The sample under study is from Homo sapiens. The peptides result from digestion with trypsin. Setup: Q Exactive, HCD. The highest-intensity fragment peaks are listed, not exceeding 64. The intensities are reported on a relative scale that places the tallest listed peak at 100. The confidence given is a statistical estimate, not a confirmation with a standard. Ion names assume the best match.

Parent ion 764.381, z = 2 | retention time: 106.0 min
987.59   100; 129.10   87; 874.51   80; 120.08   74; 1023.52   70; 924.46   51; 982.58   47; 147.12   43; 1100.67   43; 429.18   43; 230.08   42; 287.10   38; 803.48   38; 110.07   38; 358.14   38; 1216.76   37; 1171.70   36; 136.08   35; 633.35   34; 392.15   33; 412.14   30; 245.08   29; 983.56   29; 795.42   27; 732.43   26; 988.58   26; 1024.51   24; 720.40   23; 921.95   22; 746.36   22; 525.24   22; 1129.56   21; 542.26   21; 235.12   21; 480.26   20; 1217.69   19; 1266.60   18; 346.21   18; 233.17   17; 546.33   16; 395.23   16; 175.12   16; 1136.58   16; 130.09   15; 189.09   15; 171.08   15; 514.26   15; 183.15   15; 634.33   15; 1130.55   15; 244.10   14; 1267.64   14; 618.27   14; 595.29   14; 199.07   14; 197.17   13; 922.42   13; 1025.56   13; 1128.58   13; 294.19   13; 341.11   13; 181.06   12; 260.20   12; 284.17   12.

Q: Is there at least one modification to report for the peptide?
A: Negative.

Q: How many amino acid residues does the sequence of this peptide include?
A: Number of residues: 13.

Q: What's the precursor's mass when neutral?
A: Multiplying (m/z − 1.00728) by 2 gives a neutral mass of 1526.747 Da.

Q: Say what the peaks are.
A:
m/z 175.12: y1 +R
m/z 480.26: y4 +ASF
m/z 595.29: y5 +D
m/z 795.42: y7 +SL
m/z 924.46: y8 +E
m/z 1023.52: y9 +V
m/z 1136.58: y10 +I
m/z 245.08: b2 +ED
m/z 392.15: b3 +F
m/z 120.08: imm(F)

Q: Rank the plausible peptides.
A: EDFIVESLDASFR [99%]

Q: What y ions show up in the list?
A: y1, y4, y5, y7, y8, y9 and y10.